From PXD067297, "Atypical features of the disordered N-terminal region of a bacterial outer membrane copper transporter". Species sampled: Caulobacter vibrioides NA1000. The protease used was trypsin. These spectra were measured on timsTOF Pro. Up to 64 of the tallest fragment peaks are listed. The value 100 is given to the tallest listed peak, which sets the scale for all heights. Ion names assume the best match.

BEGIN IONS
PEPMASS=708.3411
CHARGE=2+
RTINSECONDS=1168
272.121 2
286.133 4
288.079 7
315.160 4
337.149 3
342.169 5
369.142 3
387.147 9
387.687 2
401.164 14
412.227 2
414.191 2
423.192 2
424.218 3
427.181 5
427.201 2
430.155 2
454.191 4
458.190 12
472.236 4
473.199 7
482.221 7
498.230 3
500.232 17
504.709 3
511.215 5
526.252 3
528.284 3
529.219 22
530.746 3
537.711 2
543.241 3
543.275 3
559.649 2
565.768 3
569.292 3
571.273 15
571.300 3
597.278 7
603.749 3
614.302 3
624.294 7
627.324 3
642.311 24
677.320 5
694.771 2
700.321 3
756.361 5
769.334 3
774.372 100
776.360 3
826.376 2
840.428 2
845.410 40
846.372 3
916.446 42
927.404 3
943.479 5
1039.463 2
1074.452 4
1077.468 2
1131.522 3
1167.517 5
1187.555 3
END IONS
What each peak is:
677.320,y6
774.372,y7 +P
387.687,y7++
845.410,y8 +A
916.446,y9 +A
565.768,y11++ +DV
1187.555,y12 +G
401.164,b4
500.232,b5 +V
571.273,b6 +A
642.311,b7 +A
756.361,y7-H2O
482.221,b5-H2O
624.294,b7-H2O
472.236,a5
543.275,a6
272.121,int(GDV)
288.079,int(DGD)
387.147,int(DGDV)
Candidates: {"LDGDVAAPTGEQSR": 0.99}
Monoisotopic mass: 1414.6688 Da
Precursor mass error: -0.8 ppm
Matched intensity: 64%
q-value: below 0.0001
From protein: ATP phosphoribosyltransferase regulatory subunit (CCNA_03627, A0A0H3CDV1)
Residues: 192-205
Species: Caulobacter vibrioides